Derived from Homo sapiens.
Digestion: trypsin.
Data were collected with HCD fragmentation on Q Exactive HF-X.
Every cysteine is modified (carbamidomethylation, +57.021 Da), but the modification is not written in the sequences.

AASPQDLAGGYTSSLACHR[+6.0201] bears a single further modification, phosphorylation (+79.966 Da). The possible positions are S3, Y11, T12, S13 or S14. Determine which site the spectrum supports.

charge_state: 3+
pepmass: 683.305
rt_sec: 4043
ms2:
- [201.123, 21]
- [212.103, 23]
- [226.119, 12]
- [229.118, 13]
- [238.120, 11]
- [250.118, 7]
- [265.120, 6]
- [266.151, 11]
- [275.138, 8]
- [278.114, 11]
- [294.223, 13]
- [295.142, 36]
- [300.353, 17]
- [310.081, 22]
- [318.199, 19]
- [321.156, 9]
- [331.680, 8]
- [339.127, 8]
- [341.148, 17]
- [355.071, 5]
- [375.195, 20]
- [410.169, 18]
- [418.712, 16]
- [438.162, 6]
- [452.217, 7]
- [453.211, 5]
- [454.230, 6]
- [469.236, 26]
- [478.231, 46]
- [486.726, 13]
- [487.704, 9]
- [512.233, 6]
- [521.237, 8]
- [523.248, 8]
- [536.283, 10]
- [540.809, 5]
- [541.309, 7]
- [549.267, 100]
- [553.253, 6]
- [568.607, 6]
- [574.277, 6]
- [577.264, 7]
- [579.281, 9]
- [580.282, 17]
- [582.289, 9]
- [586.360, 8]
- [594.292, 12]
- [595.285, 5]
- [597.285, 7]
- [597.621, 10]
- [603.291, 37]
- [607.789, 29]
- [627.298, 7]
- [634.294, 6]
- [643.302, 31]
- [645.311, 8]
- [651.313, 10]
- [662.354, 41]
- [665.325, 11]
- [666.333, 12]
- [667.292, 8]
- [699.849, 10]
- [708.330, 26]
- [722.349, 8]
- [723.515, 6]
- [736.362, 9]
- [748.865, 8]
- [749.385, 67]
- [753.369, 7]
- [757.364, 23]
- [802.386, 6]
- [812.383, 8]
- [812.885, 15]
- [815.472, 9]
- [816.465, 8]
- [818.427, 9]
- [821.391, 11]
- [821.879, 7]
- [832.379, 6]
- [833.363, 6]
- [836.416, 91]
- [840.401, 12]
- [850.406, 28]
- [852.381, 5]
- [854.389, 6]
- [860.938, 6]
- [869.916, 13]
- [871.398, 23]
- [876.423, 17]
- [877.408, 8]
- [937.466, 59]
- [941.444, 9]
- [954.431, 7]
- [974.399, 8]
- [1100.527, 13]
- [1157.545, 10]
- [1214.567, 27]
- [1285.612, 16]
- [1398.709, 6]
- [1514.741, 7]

On the basis of y11++ at 607.789, y12++ at 643.302 and y11 at 1214.567, the site that fits is S3, not Y11. y11++ at 607.789, y12++ at 643.302 and y8 at 937.466 can be matched with the modification on S3, but not with it on T12. On the basis of y12++ at 643.302, y7 at 836.416 and y8 at 937.466, the site that fits is S3, not S13. The peptide is AAS[+79.9663]PQDLAGGYTSSLACHR[+6.0201]; the site is S3.

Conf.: 99%
Labelled peaks: 201.123 -> int. SL | 212.103 -> b3-H3PO4 | 226.119 -> int. PQ | 229.118 -> int. DL | 265.120 -> int. YT | 275.138 -> y4++ | 278.114 -> int. GGY | 310.081 -> b3 | 318.199 -> y2 | 331.680 -> y5++ | 341.148 -> int. PQD | 375.195 -> y6++ | 418.712 -> y7++ | 454.230 -> int. PQDL | 469.236 -> y8++ | 478.231 -> y3 | 549.267 -> y4 | 579.281 -> y10++ | 580.282 -> y16+++ | 582.289 -> int. PQDLAG | 607.789 -> y11++ | 643.302 -> y12++ | 662.354 -> y5 | 665.325 -> b7-H3PO4 | 699.849 -> y13++ | 736.362 -> b8-H3PO4 | 749.385 -> y6 | 757.364 -> y14++ | 812.383 -> y15-H2O++ | 812.885 -> y15-NH3++ | 821.391 -> y15++ | 836.416 -> y7 | 850.406 -> b10-H3PO4 | 869.916 -> y16++ | 937.466 -> y8 | 1100.527 -> y9 | 1157.545 -> y10 | 1214.567 -> y11 | 1285.612 -> y12 | 1398.709 -> y13